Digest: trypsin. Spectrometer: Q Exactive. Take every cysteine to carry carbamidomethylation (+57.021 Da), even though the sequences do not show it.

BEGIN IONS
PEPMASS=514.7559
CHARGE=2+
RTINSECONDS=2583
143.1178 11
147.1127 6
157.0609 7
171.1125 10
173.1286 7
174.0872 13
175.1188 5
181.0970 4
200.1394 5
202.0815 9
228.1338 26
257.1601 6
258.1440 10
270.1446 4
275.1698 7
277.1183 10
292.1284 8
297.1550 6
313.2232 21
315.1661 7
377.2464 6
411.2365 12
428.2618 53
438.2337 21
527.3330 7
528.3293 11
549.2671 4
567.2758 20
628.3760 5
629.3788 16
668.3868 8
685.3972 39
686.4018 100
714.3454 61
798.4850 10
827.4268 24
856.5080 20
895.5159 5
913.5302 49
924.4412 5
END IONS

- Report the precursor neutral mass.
  Taking the proton mass 1.00728 off the m/z and then multiplying by 2 gives 1027.497 Da.

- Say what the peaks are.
  714.3454: y5; 827.4268: y6; 438.2337: y3; 567.2758: y4; 174.0872: a2; 258.1440: y2-NH3; 202.0815: b2; 315.1661: b3; 275.1698: y2; 257.1601: y2-H2O; 297.1550: b3-H2O; 147.1127: y1; 549.2671: y4-H2O

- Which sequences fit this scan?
  NSLFEYQK, firm

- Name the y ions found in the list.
  y1, y2, y3, y4, y5 and y6.